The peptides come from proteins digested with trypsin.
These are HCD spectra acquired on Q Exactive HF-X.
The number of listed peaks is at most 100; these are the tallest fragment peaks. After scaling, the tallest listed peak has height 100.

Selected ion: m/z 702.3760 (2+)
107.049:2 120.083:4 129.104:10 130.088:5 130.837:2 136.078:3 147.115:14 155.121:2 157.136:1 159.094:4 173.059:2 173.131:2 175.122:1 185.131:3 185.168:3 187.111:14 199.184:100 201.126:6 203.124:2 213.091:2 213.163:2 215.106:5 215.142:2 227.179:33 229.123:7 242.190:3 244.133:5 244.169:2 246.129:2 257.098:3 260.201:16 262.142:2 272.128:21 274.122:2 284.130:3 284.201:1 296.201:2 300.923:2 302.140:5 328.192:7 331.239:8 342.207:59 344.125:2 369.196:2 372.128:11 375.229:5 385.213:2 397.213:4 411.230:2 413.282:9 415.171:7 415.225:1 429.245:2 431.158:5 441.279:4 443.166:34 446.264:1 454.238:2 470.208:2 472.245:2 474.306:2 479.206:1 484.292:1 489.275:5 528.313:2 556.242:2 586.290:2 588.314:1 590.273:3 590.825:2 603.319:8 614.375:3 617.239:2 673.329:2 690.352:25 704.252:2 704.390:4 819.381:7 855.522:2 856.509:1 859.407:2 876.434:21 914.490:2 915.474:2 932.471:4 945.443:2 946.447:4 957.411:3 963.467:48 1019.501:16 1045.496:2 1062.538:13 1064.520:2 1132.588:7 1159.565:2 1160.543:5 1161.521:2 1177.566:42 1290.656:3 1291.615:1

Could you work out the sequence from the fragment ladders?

Neutral precursor mass: 1402.737 Da, from m/z 702.3760 at charge 2+.

y series | from C-terminus | start H2O + H+ (19.018):
y1 147.115: +128.097 = K
y2 260.201: +113.086 = L/I
y3 375.229: +115.028 = D
y4 489.275: +114.046 = N
y5 603.319: +114.044 = N
y6 690.352: +87.033 = S
y7 876.434: +186.082 = W
y8 963.467: +87.033 = S
y9 1062.538: +99.071 = V
y10 1177.566: +115.028 = D
y11 1290.656: +113.090 = L/I
Last y -> MH+ (whole peptide): 113.09 = L/I

Series: b; read from: N-terminus; start: a proton (1.007):
b2 227.179: +226.172 = tentatively L/I + L/I
b3 342.207: +115.028 = D
b4 441.279: +99.072 = V
b5 528.313: +87.034 = S
b? 915.474: +387.161 = an unassigned stretch

The matching peptide is LIDVSWSNNDLK; 1402.709 Da is its calculated mass. These steps cannot tell L from I.

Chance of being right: 99%
What each peak is: {"y1": 147.115, "y2": 260.201, "y3": 375.229, "y4": 489.275, "y5": 603.319, "y6": 690.352, "y7": 876.434, "y8": 963.467, "y9": 1062.538, "y10": 1177.566, "y11": 1290.656, "b2": 227.179, "b3": 342.207, "b4": 441.279, "b5": 528.313, "b8": 915.474, "y1-H2O": 129.104, "y1-NH3": 130.088, "y2-H2O": 242.190, "y4-NH3": 472.245, "y5-NH3": 586.290, "y6-NH3": 673.329, "y7-NH3": 859.407, "y8-NH3": 946.447, "y10-H2O": 1159.565, "y10-NH3": 1160.543, "a2": 199.184, "a4": 413.282, "int(VS)": 187.111, "int(ID-CO)": 201.126, "int(DV)": 215.106, "int(ID)": 229.123, "int(SW-CO)": 246.129, "int(SW)": 274.122, "int(DVS-H2O)": 284.130, "int(DVS)": 302.140, "int(IDV)": 328.192, "int(NND)": 344.125, "int(IDVS)": 415.225, "int(SNND)": 431.158, "imm W": 159.094}